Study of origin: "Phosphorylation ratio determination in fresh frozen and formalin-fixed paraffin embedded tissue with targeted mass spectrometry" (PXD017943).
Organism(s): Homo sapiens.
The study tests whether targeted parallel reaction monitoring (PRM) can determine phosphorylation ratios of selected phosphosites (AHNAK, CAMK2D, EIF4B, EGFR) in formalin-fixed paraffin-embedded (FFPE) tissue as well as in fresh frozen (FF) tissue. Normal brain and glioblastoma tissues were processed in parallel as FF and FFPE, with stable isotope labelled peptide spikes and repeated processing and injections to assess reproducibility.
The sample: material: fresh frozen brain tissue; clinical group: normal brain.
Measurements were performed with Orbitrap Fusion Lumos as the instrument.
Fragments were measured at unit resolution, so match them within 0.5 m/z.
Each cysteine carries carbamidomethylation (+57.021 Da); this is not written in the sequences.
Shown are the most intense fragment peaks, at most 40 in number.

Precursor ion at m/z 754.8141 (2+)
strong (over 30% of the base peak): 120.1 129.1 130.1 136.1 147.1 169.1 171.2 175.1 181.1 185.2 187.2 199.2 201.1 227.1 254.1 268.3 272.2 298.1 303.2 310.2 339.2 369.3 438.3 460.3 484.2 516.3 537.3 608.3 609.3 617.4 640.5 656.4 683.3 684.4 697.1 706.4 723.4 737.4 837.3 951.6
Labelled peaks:
147.1 y1 +K
310.2 y2 +Y
537.3 y4 +NI
723.4 y5 +W
837.3 y6 +N
951.6 y7 +N
129.1 y1-H2O
460.3 b5-H3PO4
254.1 a3
120.1 Imm-F
136.1 Imm-Y
Peptide candidates:
  GGS[Phospho]FENNWNIYK (0.99)
Modifications: phosphorylation on S3
Mass error: +0.2 ppm
Protein match: ATP-dependent 6-phosphofructokinase, liver type (PFKL, P17858)
Location: 375-386
Protein's organism: Homo sapiens
Precursor neutral mass: 1507.614 Da
Order taken from the database: G1-E5, N9-I10